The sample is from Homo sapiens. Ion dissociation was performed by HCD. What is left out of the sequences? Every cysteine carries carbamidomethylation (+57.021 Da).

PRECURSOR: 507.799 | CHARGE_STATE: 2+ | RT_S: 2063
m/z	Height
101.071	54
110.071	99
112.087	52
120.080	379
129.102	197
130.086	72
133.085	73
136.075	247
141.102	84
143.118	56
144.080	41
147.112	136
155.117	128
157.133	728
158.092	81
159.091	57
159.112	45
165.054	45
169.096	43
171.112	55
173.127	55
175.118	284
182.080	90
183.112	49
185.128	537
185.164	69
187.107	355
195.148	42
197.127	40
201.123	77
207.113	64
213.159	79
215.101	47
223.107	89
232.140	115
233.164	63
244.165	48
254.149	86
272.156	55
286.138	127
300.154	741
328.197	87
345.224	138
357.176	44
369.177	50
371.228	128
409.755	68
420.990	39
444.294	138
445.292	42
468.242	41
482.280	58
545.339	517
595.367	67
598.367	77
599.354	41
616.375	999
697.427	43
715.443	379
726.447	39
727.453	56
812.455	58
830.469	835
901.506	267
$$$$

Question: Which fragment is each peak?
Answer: 175.118 (y(1) +R); 232.140 (y(2) +G); 345.224 (y(3) +L); 444.294 (y(4) +V); 545.339 (y(5) +T); 616.375 (y(6) +A); 715.443 (y(7) +V); 830.469 (y(8) +D); 901.506 (y(9) +A); 185.128 (b(2) +LA); 300.154 (b(3) +D); 158.092 (y(1)-NH3); 328.197 (y(3)-NH3); 598.367 (y(6)-H2O); 599.354 (y(6)-NH3); 697.427 (y(7)-H2O); 812.455 (y(8)-H2O); 157.133 (a(2)); 272.156 (a(3)); 143.118 (VA-CO internal); 171.112 (VA internal); 173.127 (TV-CO internal); 183.112 (TV-H2O internal); 185.164 (VL-CO internal); 187.107 (DV-CO internal); 201.123 (TV internal); 213.159 (VL internal); 215.101 (DV internal); 286.138 (ADV internal); 357.176 (ADVA internal); 371.228 (VATV internal); 112.087 (R-NH3 immonium)

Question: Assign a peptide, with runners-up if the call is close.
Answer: LADVATVLGR
How sure: confident, 99%

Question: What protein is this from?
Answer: Nicastrin (NCSTN, Q92542), residues 487 to 496.

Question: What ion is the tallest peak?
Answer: The peak at m/z 616.375 is assigned to y(6), which represents the last 6 residues (ATVLGR), charge 1+.